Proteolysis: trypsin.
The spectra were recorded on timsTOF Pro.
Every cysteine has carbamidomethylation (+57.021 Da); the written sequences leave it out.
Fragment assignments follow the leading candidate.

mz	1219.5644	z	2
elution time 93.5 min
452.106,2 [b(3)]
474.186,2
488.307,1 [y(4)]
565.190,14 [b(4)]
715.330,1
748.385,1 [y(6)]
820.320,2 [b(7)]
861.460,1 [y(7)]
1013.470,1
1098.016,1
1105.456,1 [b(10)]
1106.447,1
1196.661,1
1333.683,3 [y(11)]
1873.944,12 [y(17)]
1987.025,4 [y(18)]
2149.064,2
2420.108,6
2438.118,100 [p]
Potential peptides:
1) CMCLPGTEGVACQIIEMELVK [0.90]
PTMs: only the fixed ones | Calculated mass: 2437.1184 Da | Mass error: -1.7 ppm | Intensity explained: 90% | Bonds covered: 7 of 20 | Neutral mass: 2437.114 Da | Residues whose order the peaks leave open: C1-C3, P5-T7, E8-V10, A11-I14, E16-M17, E18-K21